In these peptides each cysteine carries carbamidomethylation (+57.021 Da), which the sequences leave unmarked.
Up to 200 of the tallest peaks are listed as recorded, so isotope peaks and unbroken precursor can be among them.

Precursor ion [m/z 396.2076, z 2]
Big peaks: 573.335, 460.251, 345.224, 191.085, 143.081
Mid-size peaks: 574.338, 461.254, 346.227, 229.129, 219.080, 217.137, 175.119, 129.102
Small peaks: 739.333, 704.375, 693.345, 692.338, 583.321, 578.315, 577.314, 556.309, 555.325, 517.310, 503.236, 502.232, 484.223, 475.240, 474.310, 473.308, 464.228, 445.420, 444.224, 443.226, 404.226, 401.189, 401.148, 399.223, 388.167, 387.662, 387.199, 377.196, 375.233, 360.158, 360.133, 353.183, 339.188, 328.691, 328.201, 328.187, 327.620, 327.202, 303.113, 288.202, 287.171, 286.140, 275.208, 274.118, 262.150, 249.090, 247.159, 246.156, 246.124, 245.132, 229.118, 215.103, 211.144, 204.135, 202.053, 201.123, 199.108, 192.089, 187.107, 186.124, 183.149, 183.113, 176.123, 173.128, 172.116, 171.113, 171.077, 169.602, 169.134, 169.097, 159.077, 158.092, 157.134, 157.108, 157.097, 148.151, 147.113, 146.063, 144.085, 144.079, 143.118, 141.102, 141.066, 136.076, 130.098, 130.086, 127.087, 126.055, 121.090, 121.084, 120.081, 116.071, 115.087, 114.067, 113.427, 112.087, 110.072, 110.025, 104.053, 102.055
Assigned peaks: 104.05 (imm. M), 112.09 (imm. R-17), 143.12 (internal VA-28), 157.11 (y1-18), 158.09 (y1-17), 171.11 (internal VA), 175.12 (y1), 176.12 (y1 iso1), 187.11 (internal DV-28), 191.09 (a2), 192.09 (a2 iso1), 201.12 (internal ID-28), 215.10 (internal DV), 217.14 (internal MI-28), 219.08 (b2), 229.12 (internal ID), 229.13 (y2-17), 245.13 (internal MI), 246.16 (y2), 247.16 (y2 iso1), 286.14 (internal DVA), 287.17 (y5^2+), 328.19 (internal IDV), 328.20 (y3-17), 345.22 (y3), 346.23 (y3 iso1), 360.16 (internal MID), 387.20 (prec-18^2+), 399.22 (internal IDVA), 443.23 (y4-17), 460.25 (y4), 461.25 (y4 iso1), 555.33 (y5-18), 556.31 (y5-17), 573.34 (y5), 574.34 (y5 iso1), 704.38 (y6)
Peptide matches:
1. SMIDVAR (99%)
Mods: none; Elemental formula: C32H58N10O11S; Theoretical neutral mass: 790.4007 Da; Observed mass: 790.401 Da

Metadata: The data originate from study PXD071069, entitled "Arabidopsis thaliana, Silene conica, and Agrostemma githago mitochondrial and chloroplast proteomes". The study asks how loss of mitochondrial tRNA and ribosomal protein genes has reshaped the mitochondrial translation machinery, by comparing proteomes of purified mitochondria, purified chloroplasts and total leaf tissue across flowering plants with different mitochondrial gene content. Two biological replicates were taken per species and sample type. This subset holds the Arabidopsis thaliana purified chloroplast replicates. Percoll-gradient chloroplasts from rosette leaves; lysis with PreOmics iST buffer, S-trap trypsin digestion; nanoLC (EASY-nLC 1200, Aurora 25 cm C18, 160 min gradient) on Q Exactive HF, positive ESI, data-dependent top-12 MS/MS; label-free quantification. Experimental condition: organism: Arabidopsis thaliana; strain: Col-0; material: purified chloroplasts from rosette leaves; time: about 9 weeks after sowing; medium: potting mix, short day (10 h light); extract: PreOmics iST lysis, S-trap tryptic digest. Enzymatic digestion was performed using trypsin. Fragment spectra were generated by HCD and measured on Q Exactive HF.